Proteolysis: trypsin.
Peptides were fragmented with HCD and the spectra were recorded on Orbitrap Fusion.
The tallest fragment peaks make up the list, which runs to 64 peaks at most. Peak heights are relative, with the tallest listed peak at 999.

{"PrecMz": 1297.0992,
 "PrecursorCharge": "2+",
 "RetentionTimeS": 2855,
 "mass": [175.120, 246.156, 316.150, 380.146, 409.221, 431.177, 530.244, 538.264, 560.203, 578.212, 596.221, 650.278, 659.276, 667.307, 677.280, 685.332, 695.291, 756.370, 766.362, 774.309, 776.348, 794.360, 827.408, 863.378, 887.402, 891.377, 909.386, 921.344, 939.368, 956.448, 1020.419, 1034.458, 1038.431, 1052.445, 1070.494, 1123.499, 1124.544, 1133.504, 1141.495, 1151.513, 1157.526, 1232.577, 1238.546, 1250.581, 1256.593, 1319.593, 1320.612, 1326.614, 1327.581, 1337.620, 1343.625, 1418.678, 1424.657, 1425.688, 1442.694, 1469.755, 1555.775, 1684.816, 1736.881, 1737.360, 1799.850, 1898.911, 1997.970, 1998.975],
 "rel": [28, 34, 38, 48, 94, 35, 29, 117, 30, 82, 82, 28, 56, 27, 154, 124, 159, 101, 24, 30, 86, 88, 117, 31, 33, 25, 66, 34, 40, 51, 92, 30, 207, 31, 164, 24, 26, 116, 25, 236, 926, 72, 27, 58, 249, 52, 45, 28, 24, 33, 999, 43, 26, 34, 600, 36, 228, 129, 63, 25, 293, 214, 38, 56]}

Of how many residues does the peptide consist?
23 residues long.

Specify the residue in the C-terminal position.
Arginine [R].

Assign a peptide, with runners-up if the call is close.
TYDSEVVDEIVSVSNEAAFEYAR
How sure: 0.99

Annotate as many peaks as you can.
m/z 175.120: y1
m/z 246.156: y2
m/z 316.150: int SEV
m/z 380.146: b3
m/z 409.221: y3
m/z 431.177: int DSEV
m/z 538.264: y4
m/z 578.212: b5-H2O
m/z 596.221: b5
m/z 677.280: b6-H2O
m/z 685.332: y5
m/z 695.291: b6
m/z 756.370: y6
m/z 766.362: a7
m/z 776.348: b7-H2O
m/z 794.360: b7
m/z 827.408: y7
m/z 891.377: b8-H2O
m/z 909.386: b8
m/z 956.448: y8
m/z 1020.419: b9-H2O
m/z 1038.431: b9
m/z 1070.494: y9
m/z 1133.504: b10-H2O
m/z 1151.513: b10
m/z 1157.526: y10
m/z 1232.577: b11-H2O
m/z 1250.581: b11
m/z 1256.593: y11
m/z 1319.593: b12-H2O
m/z 1337.620: b12
m/z 1343.625: y12
m/z 1418.678: b13-H2O
m/z 1442.694: y13
m/z 1555.775: y14
m/z 1684.816: y15
m/z 1799.850: y16
m/z 1898.911: y17
m/z 1997.970: y18
m/z 1998.975: y18 M+1

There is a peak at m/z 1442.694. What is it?
m/z 1442.694 is due to y13, that is, the last 13 residues (VSVSNEAAFEYAR), charge 1+.

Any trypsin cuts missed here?
Missed cleavages: none.

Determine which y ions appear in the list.
y1, y2, y3, y4, y5, y6, y7, y8, y9, y10, y11, y12, y13, y14, y15, y16, y17 and y18.

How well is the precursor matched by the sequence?
The calculated m/z equals 1297.1007; accordingly, the error equals -1.1 ppm.